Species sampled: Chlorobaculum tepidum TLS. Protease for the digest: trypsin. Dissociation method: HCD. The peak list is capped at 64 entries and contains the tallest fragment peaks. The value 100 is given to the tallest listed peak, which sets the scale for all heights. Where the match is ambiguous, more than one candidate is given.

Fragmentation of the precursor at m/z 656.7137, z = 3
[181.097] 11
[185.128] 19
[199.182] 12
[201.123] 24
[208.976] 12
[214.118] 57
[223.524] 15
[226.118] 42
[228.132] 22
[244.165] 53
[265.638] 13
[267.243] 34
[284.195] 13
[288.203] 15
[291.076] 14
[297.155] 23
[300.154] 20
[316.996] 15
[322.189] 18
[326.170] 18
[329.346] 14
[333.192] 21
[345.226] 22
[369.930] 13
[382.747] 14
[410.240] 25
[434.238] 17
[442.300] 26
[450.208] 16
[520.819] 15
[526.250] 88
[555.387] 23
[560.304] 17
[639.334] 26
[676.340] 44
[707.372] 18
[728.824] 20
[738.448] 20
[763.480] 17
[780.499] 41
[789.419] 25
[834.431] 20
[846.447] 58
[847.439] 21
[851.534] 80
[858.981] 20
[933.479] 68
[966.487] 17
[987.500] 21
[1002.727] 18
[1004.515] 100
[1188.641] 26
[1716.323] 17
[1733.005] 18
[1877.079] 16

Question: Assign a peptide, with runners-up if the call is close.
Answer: IKLSLPQAIASGLNQTWK
Assignment confidence: firm
Runners-up: none in contention

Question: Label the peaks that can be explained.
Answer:
ion	m/z
y2	333.192
y3	434.238
y5	676.340
y6	789.419
y7	846.447
y8	933.479
y9	1004.515
y11	1188.641
y13^2	707.372
b4	442.300
b5	555.387
b7	780.499
b8	851.534
y9-17	987.500
b7-17	763.480
internal-PQA	297.155
internal-LPQA	410.240

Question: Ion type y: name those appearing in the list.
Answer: y2, y3, y5, y6, y7, y8, y9, y11 and y13.

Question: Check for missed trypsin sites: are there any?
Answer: Missed cleavage count: 1; located after K2.

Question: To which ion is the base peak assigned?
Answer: m/z 1004.515 represents y9, namely the last 9 residues (ASGLNQTWK), charge 1+.

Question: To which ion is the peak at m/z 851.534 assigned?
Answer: The peak at m/z 851.534 belongs to b8, i.e. the first 8 residues (IKLSLPQA), charge 1+.